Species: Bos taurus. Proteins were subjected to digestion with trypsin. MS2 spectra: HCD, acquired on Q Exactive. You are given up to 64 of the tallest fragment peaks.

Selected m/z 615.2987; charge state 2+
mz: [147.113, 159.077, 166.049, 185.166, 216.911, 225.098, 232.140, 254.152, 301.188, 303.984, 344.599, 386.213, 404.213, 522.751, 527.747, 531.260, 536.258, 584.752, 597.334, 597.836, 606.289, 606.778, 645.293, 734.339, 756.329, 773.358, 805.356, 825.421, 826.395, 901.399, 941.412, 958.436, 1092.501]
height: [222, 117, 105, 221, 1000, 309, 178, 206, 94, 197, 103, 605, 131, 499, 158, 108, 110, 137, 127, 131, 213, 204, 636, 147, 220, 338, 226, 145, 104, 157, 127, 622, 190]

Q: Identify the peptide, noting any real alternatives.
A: ASLGQQGSDGPGR, 99%

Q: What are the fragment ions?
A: {"159.077": "b2", "232.140": "y2", "254.152": "b3-H2O", "386.213": "y4", "527.747": "y11-NH3++", "536.258": "y11++", "606.289": "prec-H2O++", "606.778": "prec-NH3++", "645.293": "y7", "756.329": "y8-NH3", "773.358": "y8", "901.399": "b10", "941.412": "y10-NH3", "958.436": "y10"}

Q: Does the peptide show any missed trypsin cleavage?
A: The peptide contains none.

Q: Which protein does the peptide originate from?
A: Junctional cadherin 5-associated protein (JCAD, A2VE02), residues 759 to 771.